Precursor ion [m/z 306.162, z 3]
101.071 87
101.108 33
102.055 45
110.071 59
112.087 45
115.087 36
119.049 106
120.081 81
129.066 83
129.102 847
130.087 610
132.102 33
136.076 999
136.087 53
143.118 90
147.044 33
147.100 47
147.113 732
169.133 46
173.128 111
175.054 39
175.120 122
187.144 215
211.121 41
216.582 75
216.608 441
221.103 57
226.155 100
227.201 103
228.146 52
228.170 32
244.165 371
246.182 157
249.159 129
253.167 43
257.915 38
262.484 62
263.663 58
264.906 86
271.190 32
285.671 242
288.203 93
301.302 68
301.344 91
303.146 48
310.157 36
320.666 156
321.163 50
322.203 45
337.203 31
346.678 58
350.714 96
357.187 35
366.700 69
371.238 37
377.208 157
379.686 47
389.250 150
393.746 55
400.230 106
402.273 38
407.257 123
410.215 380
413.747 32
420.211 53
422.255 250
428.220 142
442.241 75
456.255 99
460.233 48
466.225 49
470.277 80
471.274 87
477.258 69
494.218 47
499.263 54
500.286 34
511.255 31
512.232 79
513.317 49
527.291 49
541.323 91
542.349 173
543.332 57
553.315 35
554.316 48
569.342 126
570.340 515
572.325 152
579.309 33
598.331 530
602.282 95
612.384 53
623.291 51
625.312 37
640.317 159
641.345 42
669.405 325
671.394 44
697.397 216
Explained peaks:
147.113,y1
321.163,y3
477.258,y4
640.317,y5
320.666,y5++
377.208,y6++
129.102,y1-H2O
130.087,y1-NH3
460.233,y4-NH3
623.291,y5-NH3
249.159,a2
494.218,int(YRAC)
101.108,imm K
112.087,imm R-NH3
136.076,imm Y
Plausible peptides: {"YLYRACK": "very strong"}
Mods: none
Theoretical neutral mass: 915.4637 Da
Bonds covered: 5 of 6
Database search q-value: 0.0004
Neutral mass: 915.464 Da

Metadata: organism=Mus musculus. Recorded for this sample: strain: C57BL/10J; extract: SDS lysate, MED FASP LysC and trypsin digest. Protease used: trypsin. Fragmentation by HCD; spectra measured on Q Exactive HF.